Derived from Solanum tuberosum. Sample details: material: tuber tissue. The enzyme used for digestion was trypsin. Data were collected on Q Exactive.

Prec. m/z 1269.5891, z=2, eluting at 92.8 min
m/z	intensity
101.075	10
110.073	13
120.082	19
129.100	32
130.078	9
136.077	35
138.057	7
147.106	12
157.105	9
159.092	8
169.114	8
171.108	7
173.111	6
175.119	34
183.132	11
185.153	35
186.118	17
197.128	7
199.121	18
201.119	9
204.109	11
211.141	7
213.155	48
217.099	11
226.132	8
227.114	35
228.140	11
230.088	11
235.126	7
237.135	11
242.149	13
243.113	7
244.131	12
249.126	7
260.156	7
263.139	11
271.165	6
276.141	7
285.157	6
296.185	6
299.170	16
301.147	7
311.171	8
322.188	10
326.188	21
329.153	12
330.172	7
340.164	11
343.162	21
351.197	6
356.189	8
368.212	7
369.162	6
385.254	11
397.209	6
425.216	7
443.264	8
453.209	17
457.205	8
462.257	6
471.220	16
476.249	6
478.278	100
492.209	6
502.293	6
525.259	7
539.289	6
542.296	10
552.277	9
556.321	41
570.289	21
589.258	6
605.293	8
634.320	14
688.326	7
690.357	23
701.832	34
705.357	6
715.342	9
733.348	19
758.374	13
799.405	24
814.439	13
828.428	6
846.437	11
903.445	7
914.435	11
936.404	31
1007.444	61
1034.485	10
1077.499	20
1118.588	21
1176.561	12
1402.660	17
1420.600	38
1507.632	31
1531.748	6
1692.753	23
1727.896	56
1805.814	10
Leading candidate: GALGGDVYLGKSPNSDAPC(mmts)PDGVFR, very strong, 99%
Calculated monoisotopic mass: 2537.1679 Da; Error: -1.7 ppm; Backbone bonds with an ion: 16 of 24
Ion assignments:
ion	m/z
imm(F)	120.082
imm(Y)	136.077
y1+	175.119
b3+	242.149
b4+	299.170
y2+	322.188
internal-LGGD	343.162
b5+	356.189
b6-H2O+	453.209
b6+	471.220
y4+	478.278
a7+	542.296
b7-H2O+	552.277
b7+	570.289
y6+	690.357
a8+	705.357
b8-H2O+	715.342
b8+	733.348
b9-H2O+	828.428
b9+	846.437
b10+	903.445
y8+	936.404
y9+	1007.444
y19++	1034.485
b12+	1118.588
y13+	1420.600
y14+	1507.632
b16+	1531.748
y16+	1692.753
y17+	1805.814